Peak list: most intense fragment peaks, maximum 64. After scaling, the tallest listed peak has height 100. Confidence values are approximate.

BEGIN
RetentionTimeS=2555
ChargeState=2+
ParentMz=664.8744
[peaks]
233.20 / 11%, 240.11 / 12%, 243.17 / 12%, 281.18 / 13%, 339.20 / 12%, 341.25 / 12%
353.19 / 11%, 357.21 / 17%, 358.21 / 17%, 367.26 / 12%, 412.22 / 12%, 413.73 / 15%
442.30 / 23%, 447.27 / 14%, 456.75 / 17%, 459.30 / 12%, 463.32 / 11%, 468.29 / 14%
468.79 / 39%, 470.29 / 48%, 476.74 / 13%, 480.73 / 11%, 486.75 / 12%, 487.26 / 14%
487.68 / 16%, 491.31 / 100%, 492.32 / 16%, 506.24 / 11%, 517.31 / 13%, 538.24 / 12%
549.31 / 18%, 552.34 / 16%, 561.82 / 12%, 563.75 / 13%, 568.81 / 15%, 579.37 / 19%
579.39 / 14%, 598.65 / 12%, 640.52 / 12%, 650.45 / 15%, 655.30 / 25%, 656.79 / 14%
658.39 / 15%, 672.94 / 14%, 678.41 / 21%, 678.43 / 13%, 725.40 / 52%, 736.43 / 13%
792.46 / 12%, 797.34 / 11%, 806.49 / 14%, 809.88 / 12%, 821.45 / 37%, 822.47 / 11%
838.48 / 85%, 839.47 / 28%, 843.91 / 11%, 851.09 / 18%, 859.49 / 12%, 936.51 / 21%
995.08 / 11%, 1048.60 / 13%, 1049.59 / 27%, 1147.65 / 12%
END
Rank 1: ELNLPTGIPIVY - almost certain, 99%
Elemental formula: C63H101N13O18; Error: -3.4 ppm; Backbone bonds with an ion: 7 of 11; Order not shown by the fragments: E1-L2, P5-G7, P9-I10
Peak assignments: 243.17 is b2; 281.18 is y2; 339.20 is b3-H2O; 357.21 is b3; 442.30 is a4; 470.29 is b4; 491.31 is y4; 492.32 is y4 isotope; 549.31 is b5-H2O; 650.45 is b6-H2O; 725.40 is b7; 821.45 is b8-NH3; 822.47 is b8-NH3 isotope; 838.48 is b8; 839.47 is b8 isotope; 859.49 is y8; 1048.60 is b10; 1147.65 is b11

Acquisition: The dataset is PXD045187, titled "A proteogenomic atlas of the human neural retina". This one is from Homo sapiens. Sample conditions: material: neural retina; clinical group: healthy (no visual impairment). Proteins were digested with chymotrypsin. Instrument = timsTOF Pro 2. Fragments were measured at unit resolution, so match them within 0.5 m/z.